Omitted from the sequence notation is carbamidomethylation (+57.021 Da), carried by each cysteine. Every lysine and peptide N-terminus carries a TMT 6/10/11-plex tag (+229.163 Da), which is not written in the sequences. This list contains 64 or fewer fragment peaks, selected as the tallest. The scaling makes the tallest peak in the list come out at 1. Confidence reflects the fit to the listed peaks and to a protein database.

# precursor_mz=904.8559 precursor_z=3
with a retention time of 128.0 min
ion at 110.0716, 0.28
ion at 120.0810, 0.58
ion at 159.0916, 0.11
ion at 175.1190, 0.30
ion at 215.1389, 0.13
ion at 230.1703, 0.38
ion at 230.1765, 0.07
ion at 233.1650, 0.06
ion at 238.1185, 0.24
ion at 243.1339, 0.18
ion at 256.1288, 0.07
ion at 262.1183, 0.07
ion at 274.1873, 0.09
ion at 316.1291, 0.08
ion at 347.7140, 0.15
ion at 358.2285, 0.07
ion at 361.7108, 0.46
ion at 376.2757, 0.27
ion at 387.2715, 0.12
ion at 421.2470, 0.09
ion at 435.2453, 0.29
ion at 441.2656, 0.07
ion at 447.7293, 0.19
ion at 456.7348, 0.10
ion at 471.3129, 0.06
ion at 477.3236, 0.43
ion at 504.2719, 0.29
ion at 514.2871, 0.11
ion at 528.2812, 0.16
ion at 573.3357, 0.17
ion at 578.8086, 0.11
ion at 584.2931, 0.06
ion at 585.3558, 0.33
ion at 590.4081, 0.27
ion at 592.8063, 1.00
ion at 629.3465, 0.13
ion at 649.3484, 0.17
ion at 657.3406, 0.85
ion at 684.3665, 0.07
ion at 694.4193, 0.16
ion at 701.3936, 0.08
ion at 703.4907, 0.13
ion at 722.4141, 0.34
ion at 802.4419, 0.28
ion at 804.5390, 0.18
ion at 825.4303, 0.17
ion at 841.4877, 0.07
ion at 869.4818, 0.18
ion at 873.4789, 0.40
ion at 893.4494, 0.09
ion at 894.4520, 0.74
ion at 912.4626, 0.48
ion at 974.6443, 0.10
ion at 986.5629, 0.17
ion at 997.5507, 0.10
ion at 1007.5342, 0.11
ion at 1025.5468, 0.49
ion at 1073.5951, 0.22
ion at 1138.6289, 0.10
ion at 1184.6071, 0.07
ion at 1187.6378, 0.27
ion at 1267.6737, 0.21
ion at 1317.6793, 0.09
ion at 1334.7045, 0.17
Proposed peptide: QLNHFWEIVVQDGITLITK
Match confidence: 99%
Formula: C121[13C]8H204N28[15N]2O33
Calculated mass: 2711.5416 Da
Precursor error: +1.6 ppm
Bonds covered: 14 of 18
Source protein: X-ray repair cross-complementing protein 5 (XRCC5, P13010)
Observed mass: 2711.546 Da
Fragment matches: 376.2757 [y1 +K] | 477.3236 [y2 +T] | 590.4081 [y3 +I] | 703.4907 [y4 +L] | 804.5390 [y5 +T] | 974.6443 [y7 +GI] | 358.2285 [b1 +Q] | 471.3129 [b2 +L] | 585.3558 [b3 +N] | 722.4141 [b4 +H] | 361.7108 [b4++] | 869.4818 [b5 +F] | 435.2453 [b5++] | 528.2812 [b6++ +W] | 1184.6071 [b7 +E] | 592.8063 [b7++] | 649.3484 [b8++ +I] | 584.2931 [b7-NH3++] | 694.4193 [a4] | 841.4877 [a5] | 110.0716 [Imm-H] | 120.0810 [Imm-F] | 159.0916 [Imm-W] | 230.1703 [cleaved tag]

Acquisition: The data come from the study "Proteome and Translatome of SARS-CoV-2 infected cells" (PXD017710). Organism(s): Homo sapiens. Sample conditions: run type: fraction series; material: cells; fraction: 7. The peptides come from proteins digested with trypsin. Acquired on Q Exactive HF with HCD.